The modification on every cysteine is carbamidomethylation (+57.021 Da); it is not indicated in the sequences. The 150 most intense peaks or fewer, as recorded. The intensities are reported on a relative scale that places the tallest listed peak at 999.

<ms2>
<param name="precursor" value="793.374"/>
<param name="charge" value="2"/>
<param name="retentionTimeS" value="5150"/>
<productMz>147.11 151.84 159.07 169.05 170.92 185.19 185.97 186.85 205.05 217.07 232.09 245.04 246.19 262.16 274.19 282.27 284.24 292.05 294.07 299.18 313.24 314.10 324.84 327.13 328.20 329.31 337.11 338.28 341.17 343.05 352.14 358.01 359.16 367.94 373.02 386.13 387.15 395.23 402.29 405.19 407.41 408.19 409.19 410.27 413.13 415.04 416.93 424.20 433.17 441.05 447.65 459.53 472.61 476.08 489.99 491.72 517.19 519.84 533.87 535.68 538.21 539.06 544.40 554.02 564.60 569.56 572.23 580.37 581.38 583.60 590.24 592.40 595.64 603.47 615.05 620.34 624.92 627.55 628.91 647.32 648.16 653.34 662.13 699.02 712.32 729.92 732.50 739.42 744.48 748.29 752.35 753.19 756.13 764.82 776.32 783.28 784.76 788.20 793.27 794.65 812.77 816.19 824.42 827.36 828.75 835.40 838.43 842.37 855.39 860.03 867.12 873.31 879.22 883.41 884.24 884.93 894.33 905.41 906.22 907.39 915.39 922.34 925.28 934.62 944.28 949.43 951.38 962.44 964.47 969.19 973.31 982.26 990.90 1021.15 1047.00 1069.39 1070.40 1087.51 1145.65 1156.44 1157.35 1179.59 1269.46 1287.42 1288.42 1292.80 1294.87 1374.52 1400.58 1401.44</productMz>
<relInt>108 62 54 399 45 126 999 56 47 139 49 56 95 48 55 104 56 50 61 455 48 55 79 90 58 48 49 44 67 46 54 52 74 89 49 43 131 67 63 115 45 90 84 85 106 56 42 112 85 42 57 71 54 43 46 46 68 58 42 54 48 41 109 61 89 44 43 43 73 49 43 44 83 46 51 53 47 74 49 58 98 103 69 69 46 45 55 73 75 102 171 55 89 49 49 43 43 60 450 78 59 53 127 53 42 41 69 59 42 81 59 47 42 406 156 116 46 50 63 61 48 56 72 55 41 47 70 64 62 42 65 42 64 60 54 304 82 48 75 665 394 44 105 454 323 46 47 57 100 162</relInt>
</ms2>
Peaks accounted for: 147.11 [y1 +K], 246.19 [y2 +V], 538.21 [y4 +EY], 653.34 [y5 +D], 752.35 [y6 +V], 883.41 [y7 +M], 1069.39 [y8 +W], 1156.44 [y9 +S], 1287.42 [y10 +M], 1400.58 [y11 +I], 185.97 [b2 +GQ], 299.18 [b3 +I], 517.19 [b5 +MS], 433.17 [y7-H2O^2], 1269.46 [y10-H2O], 169.05 [b2-NH3], 282.27 [b3-NH3], 413.13 [b4-NH3], 915.39 [b8-H2O], 159.07 [imm(W)], 753.19 [y6 M+1], 884.24 [y7 M+1], 1070.40 [y8 M+1], 1157.35 [y9 M+1], 1288.42 [y10 M+1]
Candidate: GQIMSWMVDEYVK [99%]
Modifications: none; Formula: C71H108N16O21S2; Intensity explained: 42%; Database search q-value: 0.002; Source protein: Glutamate dehydrogenase (gluD, D6GU59); Position in protein: 151-163; Neutral mass: 1584.733 Da; Termini: one end was not made by the enzyme; Residues the ladder does not order: G1-Q2, E10-Y11

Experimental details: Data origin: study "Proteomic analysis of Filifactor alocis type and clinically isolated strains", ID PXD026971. Sample from Filifactor alocis. Recorded for this sample: material: cells; medium: fastidious anaerobe agar; time: 3 days; extract: tryptic digest (PreOmics iST). Protease used: trypsin. The instrument in this experiment was Orbitrap Fusion; ions were fragmented by HCD. Fragment masses are of low resolution, good to about 0.5 m/z.